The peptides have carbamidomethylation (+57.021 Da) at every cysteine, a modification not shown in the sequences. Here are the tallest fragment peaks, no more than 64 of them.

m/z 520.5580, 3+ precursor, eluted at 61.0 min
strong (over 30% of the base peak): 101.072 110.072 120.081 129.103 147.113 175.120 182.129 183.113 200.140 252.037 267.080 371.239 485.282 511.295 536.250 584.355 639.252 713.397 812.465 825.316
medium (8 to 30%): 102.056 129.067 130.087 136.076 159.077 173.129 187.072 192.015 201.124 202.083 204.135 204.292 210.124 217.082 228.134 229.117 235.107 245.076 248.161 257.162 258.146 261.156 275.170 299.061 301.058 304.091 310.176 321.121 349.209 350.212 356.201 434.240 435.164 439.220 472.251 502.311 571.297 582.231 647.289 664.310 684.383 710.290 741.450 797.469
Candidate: (+27.99)-HPGDFGADAQGAM(+15.99)NK [0.80]; else something unlisted [0.20]
Ion assignments:
147.113	y1
261.156	y2
536.250	y5
664.310	y6
435.164	b4
582.231	b5
639.252	b6
710.290	b7
825.316	b8
129.103	y1-H2O
130.087	y1-NH3
472.251	y5-CH4SO
101.072	Imm-Q
110.072	Imm-H
120.081	Imm-F

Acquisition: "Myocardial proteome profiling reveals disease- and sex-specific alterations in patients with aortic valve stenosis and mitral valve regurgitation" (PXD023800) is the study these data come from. Source species: Homo sapiens. Left ventricular myocardial biopsies from patients with aortic valve stenosis, mitral valve regurgitation and healthy donor hearts were profiled by label-free proteomics to find disease- and sex-specific protein changes. Individual samples were measured on an Orbitrap Fusion, and a pooled reference peptide mix from all groups was measured on a Q Exactive HF-X. Sample conditions: run type: pooled QC; method: Q Exactive HF-X, label-free data-dependent acquisition, unfractionated. Digestion of the proteins employed trypsin. Peptide fragmentation: HCD.